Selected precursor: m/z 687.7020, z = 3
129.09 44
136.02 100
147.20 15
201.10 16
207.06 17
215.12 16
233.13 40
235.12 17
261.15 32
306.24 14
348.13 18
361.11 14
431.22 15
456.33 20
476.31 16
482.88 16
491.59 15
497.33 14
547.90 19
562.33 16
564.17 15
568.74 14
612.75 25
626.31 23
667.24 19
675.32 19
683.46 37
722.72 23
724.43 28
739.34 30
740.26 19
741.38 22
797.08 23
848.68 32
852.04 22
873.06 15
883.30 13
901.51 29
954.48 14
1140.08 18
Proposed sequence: FLVHNIKELEVLM[Oxidation]MSNK (55%) or FLVHNIKELEVLMM[Oxidation]SNK (40%)
Positional isomers that this scan does not fully resolve.
Observed mass: 2060.084 Da
Annotated peaks for the first candidate: y1-18 (129.09), y1 (147.20), a2 (233.13), y2 or b2 (261.15), b5^2+ (306.24), y3 (348.13), b8^2+ (491.59), b4 (497.33), b9^2+ (547.90), b10^2+ (612.75), y5 (626.31), b6 (724.43), y6 (739.34), b14-18^2+ (848.68)

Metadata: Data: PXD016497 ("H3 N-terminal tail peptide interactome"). This one is from Xenopus laevis. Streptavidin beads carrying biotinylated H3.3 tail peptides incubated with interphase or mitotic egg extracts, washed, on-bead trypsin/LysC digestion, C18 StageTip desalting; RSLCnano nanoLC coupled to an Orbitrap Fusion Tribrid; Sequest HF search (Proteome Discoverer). Proteins were proteolysed with trypsin. Dissociation method: HCD. The fragment scans are low resolution (about ±0.5 m/z).